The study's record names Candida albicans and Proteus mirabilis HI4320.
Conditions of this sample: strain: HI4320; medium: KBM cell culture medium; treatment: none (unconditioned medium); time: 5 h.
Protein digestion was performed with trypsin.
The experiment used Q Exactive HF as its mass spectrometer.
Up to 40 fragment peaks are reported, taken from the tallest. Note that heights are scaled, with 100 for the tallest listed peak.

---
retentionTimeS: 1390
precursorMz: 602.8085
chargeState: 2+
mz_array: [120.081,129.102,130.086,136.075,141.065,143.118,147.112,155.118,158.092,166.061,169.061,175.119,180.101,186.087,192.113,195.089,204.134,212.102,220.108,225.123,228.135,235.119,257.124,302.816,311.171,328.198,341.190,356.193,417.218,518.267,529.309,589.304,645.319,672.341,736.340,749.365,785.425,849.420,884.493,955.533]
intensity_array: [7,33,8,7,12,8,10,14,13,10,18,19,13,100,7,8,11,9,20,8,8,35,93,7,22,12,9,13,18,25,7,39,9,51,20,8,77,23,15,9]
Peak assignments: 158.092 = a2, 169.061 = b2-NH3, 175.119 = y1, 186.087 = b2, 257.124 = b3, 328.198 = a4, 356.193 = b4, 417.218 = y5, 518.267 = y6, 589.304 = y7, 672.341 = y8-CH4SO, 736.340 = y8, 785.425 = y9-CH4SO, 849.420 = y9, 884.493 = y10-CH4SO, 955.533 = y11-CH4SO
Peptide matches:
1) ANAVIM(ox)ATGGAGR, 0.99
Chemical formula: C48H85N17O17S | Error: -0.5 ppm | Explained intensity: 65% | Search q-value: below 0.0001 | Taxon: Proteus mirabilis | Order not shown by the fragments: A1-N2, G9-G12